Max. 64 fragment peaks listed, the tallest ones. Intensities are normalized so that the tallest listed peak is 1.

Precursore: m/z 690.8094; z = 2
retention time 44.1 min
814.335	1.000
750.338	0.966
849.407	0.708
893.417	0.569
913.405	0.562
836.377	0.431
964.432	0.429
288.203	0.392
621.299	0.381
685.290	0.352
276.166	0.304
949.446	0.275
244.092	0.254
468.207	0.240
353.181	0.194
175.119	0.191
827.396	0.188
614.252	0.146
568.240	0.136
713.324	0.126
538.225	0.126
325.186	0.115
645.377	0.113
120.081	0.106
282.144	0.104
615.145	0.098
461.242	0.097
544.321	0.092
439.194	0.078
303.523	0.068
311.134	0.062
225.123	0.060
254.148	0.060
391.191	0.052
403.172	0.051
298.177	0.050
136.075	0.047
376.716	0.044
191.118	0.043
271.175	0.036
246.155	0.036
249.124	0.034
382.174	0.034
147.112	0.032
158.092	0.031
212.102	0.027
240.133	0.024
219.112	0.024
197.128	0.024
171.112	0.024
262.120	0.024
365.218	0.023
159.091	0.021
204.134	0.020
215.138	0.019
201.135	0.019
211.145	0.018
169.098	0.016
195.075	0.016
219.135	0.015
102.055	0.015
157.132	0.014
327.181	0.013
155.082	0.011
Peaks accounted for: 175.119 (y1 +R), 276.166 (y2 +T), 391.191 (y3 +D), 538.225 (y4 +M[Oxidation]), 685.290 (y5 +F), 814.335 (y6 +E), 913.405 (y7 +V), 225.123 (b2 +[Gln->pyro-Glu]-QL), 282.144 (b3 +G), 353.181 (b4 +A), 468.207 (b5 +D), 158.092 (y1-NH3), 621.299 (y5-CH4SO), 750.338 (y6-CH4SO), 849.407 (y7-CH4SO), 964.432 (y8-CH4SO), 197.128 (a2), 254.148 (a3), 325.186 (a4), 244.092 (internal GAD), 102.055 (imm. E), 120.081 (imm. F)
Candidate: [Gln->pyro-Glu]-QLGADVEFM[Oxidation]DTR
ID confidence: confident, 99%
Runners-up: none
Mods: cyclisation to pyroglutamate on the N-terminus and oxidation on M9; Formula: C58H89N15O22S; Calculated mass: 1379.6027 Da; Explained intensity: 63%; Bond coverage: 10 of 11; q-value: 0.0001; Source protein: ACT domain-containing protein (CHLRE_18g749447v5, A0A2K3CNJ5); Precursor neutral mass: 1379.604 Da; Order not fixed by the main ion series: Q1-L2

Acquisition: Species sampled: Chlamydomonas reinhardtii. The sample: material: cells, membrane-enriched pellet; treatment: control (UV-B blocked); time: 16 h; medium: High Salt Medium. Proteins were digested with trypsin. Measured on Q Exactive HF.